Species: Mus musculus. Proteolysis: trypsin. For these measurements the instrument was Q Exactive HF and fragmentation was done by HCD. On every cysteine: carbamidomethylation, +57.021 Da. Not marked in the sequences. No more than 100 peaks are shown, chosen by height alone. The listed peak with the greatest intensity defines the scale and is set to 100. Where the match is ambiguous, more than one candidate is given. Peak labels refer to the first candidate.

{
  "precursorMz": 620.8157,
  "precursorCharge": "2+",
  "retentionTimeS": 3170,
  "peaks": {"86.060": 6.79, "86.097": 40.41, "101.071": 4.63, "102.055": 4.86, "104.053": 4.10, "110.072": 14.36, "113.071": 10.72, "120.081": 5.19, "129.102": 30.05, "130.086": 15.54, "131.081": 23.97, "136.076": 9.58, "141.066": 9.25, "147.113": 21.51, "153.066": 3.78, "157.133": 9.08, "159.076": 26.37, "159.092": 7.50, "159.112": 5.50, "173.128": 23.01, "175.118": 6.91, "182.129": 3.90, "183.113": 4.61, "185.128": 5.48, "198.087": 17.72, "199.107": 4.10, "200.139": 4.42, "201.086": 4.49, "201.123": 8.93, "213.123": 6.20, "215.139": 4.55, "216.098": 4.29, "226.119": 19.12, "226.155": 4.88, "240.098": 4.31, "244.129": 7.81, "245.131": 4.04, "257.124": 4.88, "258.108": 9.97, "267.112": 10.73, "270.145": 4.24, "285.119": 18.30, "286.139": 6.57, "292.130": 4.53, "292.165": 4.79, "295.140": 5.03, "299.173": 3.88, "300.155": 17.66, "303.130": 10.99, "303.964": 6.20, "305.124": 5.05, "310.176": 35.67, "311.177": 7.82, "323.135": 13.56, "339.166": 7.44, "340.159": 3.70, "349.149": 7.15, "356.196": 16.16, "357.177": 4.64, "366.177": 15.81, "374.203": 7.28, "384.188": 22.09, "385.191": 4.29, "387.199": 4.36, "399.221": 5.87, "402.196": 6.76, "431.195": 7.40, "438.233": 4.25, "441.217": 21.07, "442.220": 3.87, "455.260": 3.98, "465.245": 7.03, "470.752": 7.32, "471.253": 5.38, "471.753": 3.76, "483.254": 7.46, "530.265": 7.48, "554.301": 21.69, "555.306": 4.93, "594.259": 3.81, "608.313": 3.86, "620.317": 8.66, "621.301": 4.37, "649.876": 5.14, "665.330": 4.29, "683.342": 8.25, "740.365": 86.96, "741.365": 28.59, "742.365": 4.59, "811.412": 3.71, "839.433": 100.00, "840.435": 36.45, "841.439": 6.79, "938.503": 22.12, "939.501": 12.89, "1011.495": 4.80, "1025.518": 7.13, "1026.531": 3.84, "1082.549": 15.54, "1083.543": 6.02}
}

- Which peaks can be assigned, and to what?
  147.113	y1 +K
310.176	y2 +Y
441.217	y3 +M
554.301	y4 +L
683.342	y5 +E
740.365	y6 +G
839.433	y7 +V
938.503	y8 +V
1082.549	y10 +GS
159.076	b2 +GT
216.098	b3 +G
303.130	b4 +S
402.196	b5 +V
129.102	y1-H2O
130.086	y1-NH3
292.165	y2-H2O
665.330	y5-H2O
141.066	b2-H2O
198.087	b3-H2O
285.119	b4-H2O
384.188	b5-H2O
483.254	b6-H2O
131.081	a2
374.203	a5
226.119	internal GSV-H2O
244.129	internal GSV
245.131	internal LM
286.139	internal VGE
300.155	internal GEL
399.221	internal VGEL
431.195	internal GELM
86.097	immonium L/I
102.055	immonium E
104.053	immonium M
136.076	immonium Y
311.177	y2 M+1
385.191	b5-H2O M+1
442.220	y3 M+1
555.306	y4 M+1
741.365	y6 M+1
742.365	y6 M+2
840.435	y7 M+1
841.439	y7 M+2
939.501	y8 M+1
1083.543	y10 M+1

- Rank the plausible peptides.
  {"GTGSVVGELMYK": "secure"}

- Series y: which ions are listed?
  y1, y2, y3, y4, y5, y6, y7, y8 and y10.